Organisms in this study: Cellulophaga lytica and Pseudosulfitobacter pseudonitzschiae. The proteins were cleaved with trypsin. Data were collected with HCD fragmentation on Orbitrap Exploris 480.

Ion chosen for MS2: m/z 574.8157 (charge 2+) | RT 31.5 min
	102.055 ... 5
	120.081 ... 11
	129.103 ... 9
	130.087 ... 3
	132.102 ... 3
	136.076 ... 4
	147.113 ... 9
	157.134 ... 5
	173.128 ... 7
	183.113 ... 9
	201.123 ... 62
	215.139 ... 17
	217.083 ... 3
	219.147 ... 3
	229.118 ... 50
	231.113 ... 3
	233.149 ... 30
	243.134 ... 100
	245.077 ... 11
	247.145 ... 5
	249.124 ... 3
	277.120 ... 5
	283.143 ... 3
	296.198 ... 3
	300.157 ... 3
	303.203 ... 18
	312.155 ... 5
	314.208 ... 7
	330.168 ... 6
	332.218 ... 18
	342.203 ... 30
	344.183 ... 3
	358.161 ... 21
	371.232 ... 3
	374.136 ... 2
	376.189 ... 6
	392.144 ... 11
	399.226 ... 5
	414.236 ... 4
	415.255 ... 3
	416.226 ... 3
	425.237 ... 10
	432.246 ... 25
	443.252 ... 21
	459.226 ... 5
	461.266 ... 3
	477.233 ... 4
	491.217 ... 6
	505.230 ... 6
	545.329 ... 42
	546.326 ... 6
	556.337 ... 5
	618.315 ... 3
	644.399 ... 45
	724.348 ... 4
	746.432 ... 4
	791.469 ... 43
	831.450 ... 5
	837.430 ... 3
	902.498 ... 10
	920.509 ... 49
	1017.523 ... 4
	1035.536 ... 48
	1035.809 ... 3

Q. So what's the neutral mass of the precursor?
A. Evaluating 2 × (m/z − 1.00728) gives 1147.617 Da.

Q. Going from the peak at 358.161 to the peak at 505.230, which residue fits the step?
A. The peaks are 147.069 apart, matching phenylalanine (F) with residue mass 147.068.

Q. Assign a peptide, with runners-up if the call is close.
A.
1. LDEFVIEGVK [99%]

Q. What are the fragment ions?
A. 102.055: imm(E) | 120.081: imm(F) | 129.103: y1-H2O | 130.087: y1-NH3 | 147.113: y1 | 201.123: a2 | 215.139: internal IE-CO | 217.083: internal DE-CO | 219.147: internal FV-CO | 229.118: b2 | 243.134: internal IE | 245.077: internal DE | 247.145: internal FV | 249.124: internal EF-CO | 277.120: internal EF | 300.157: internal IEG | 303.203: y3 | 330.168: a3 | 342.203: internal VIE | 358.161: b3 | 374.136: internal DEF-H2O | 376.189: internal EFV | 392.144: internal DEF | 399.226: internal VIEG | 414.236: y4-H2O | 432.246: y4 | 477.233: a4 | 491.217: internal DEFV | 505.230: b4 | 545.329: y5 | 644.399: y6 | 791.469: y7 | 902.498: y8-H2O | 920.509: y8 | 1017.523: y9-H2O | 1035.536: y9

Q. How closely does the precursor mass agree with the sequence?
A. m/z (calc) = 574.8135; error = +3.8 ppm.

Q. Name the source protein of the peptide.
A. Biotin carboxylase (Celly_1266, F0RGR5, Cellulophaga lytica), residues 405 to 414.

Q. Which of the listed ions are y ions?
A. y1, y3, y4, y5, y6, y7, y8 and y9.

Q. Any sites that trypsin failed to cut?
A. Zero.